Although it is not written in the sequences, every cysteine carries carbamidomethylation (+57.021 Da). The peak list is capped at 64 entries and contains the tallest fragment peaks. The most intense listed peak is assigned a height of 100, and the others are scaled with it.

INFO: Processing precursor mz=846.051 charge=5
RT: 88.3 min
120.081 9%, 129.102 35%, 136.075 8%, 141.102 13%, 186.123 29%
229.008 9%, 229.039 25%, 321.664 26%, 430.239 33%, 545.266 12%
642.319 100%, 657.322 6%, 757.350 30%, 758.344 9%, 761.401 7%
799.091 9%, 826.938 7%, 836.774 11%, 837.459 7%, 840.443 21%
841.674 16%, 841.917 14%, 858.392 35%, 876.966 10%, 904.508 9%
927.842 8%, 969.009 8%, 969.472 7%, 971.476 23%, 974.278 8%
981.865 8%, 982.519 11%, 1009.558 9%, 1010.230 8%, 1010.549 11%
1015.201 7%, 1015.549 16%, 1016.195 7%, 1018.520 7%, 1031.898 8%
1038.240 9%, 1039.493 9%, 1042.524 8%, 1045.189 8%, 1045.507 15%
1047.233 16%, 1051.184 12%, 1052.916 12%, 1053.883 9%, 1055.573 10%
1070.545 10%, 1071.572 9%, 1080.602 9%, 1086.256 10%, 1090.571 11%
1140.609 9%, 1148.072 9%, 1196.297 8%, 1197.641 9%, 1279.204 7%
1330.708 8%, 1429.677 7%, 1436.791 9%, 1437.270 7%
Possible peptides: not identified
Precursor neutral mass: 4225.219 Da

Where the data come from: Sample origin: Homo sapiens. Experimental condition: material: frontal cortex; clinical group: Alzheimer's disease. Digest: Lys-N. Note that the data were acquired on Orbitrap Eclipse with HCD fragmentation.